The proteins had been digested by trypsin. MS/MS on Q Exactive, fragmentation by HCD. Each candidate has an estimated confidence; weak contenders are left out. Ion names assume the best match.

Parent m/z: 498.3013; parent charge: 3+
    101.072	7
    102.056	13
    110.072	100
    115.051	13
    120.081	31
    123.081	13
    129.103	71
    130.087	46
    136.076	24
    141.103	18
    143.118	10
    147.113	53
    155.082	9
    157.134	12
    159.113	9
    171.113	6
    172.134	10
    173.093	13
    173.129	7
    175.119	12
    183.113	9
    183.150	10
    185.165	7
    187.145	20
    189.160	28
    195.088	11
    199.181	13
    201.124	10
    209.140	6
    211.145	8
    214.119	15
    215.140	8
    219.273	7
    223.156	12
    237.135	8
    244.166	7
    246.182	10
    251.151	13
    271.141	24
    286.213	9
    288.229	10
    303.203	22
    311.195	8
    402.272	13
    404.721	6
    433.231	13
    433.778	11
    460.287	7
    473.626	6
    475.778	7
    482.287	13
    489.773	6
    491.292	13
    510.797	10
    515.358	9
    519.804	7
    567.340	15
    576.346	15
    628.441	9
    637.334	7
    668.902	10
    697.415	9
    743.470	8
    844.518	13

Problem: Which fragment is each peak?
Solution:
* 147.113 = y1 +K
* 246.182 = y2 +V
* 303.203 = y3 +G
* 402.272 = y4 +V
* 515.358 = y5 +L
* 628.441 = y6 +I
* 743.470 = y7 +D
* 844.518 = y8 +T
* 491.292 = y9++ +H
* 519.804 = y10++ +G
* 576.346 = y11++ +L
* 697.415 = y12++ +K[+114.0429]
* 433.231 = b7++
* 489.773 = b8++ +I
* 129.103 = y1-H2O
* 130.087 = y1-NH3
* 482.287 = y9-H2O++
* 510.797 = y10-H2O++
* 567.340 = y11-H2O++
* 143.118 = int LG-CO
* 171.113 = int LG
* 195.088 = int GH
* 110.072 = Imm-H

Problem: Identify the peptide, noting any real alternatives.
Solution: VK[+114.0429]LGHTDILVGVK [very high, 99%]

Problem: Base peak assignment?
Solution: The ion Imm-H gives the peak at m/z 110.072; it corresponds to the immonium ion of histidine.

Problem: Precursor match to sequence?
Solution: theoretical_mz=498.2997; error=+3.2 ppm.